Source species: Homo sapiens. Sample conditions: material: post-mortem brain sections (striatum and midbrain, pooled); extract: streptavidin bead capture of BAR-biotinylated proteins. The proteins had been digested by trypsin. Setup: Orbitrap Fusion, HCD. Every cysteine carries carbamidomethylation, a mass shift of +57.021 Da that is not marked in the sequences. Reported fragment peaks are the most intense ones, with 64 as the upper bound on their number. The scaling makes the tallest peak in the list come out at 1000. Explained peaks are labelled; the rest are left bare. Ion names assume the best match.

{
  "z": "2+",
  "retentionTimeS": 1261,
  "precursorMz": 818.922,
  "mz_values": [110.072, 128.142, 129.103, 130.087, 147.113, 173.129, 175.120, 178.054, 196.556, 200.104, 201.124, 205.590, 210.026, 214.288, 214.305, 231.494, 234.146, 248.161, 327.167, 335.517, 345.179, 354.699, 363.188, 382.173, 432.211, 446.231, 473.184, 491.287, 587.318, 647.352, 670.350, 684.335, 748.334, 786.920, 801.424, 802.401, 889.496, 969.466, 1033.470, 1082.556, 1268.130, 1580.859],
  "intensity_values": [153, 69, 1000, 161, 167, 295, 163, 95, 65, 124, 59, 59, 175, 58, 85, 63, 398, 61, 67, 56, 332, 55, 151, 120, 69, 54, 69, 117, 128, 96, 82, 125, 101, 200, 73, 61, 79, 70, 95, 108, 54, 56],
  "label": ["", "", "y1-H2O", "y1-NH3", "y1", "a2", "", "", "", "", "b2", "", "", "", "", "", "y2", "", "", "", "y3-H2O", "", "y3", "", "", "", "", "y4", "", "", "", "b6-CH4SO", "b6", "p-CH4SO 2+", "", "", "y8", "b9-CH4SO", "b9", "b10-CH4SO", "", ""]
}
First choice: TVEM(+15.99)RDGEVIKESK [near certain, 99%]
PTMs: oxidation on M4
Monoisotopic mass: 1635.8138 Da
Matched intensity: 61%
Backbone bonds with an ion: 7 of 13
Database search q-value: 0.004
Protein's organism: Homo sapiens